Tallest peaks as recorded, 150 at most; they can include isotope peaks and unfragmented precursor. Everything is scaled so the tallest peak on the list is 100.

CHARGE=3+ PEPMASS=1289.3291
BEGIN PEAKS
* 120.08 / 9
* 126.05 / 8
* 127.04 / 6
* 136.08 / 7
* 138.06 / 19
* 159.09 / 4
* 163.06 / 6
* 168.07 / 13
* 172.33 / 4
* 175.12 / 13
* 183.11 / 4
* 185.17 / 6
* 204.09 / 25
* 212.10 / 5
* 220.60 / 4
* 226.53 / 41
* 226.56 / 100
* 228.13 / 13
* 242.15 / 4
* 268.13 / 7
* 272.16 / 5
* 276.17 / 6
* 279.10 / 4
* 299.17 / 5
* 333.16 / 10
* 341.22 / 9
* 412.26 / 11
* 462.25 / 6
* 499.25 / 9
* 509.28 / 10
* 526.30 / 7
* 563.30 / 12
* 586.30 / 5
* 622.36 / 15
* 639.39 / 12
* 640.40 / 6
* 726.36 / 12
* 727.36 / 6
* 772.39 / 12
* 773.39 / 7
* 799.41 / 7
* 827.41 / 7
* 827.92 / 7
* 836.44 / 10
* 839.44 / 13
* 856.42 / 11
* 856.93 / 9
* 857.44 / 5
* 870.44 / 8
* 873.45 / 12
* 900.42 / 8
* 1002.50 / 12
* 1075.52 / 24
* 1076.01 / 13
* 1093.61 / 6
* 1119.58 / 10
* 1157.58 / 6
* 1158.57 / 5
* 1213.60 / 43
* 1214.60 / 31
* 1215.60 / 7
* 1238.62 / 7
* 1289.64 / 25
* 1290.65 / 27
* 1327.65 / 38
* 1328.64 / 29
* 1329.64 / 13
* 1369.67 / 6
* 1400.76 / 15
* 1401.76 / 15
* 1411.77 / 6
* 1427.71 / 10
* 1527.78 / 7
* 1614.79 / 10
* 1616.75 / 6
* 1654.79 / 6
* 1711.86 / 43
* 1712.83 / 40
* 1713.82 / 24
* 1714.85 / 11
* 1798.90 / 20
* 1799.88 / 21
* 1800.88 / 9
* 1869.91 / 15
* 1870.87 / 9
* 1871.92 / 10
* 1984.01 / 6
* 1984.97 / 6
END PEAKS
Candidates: {"AGVLANIGSAGSLSSGANSGIVIASPSTVNPNYLYTWTR": 0.99}
Intensity explained: 37% | Bonds covered: 19 of 38 | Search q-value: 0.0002 | Source protein: Glucoamylase (FOMPIDRAFT_154119, S8DWK5) | Residues whose order the peaks leave open: A1-V3, G8-N18, G20-I23, P26-V29, P31-N32
Ions assigned:
| m/z | ion |
|---|---|
| 175.12 | y1 |
| 276.17 | y2 |
| 462.25 | y3 |
| 563.30 | y4 |
| 726.36 | y5 |
| 839.44 | y6 |
| 1002.50 | y7 |
| 1213.60 | y9 |
| 1327.65 | y10 |
| 1711.86 | y14 |
| 856.42 | y14++ |
| 1798.90 | y15 |
| 1869.91 | y16 |
| 228.13 | b3 |
| 341.22 | b4 |
| 412.26 | b5 |
| 526.30 | b6 |
| 639.39 | b7 |
| 1527.78 | b18 |
| 1614.79 | b19 |
| 1369.67 | y26-NH3++ |
| 509.28 | b6-NH3 |
| 622.36 | b7-NH3 |
| 1093.61 | b13-H2O |
| 1654.79 | b20-NH3 |
| 272.16 | internal-IAS |
| 299.17 | internal-LAN |
| 499.25 | internal-PSTVN |
| 136.08 | imm Y |
| 159.09 | imm W |
| 856.93 | y14++ isotope |
| 1214.60 | y9 isotope |
| 1215.60 | y9 2nd isotope |

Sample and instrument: Sample species: Fomitopsis pinicola. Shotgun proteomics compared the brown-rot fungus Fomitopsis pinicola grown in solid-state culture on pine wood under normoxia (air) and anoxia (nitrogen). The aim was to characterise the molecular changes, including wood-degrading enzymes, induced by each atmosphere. Enzymatic digestion was performed using trypsin. MS used: Orbitrap Exploris 480.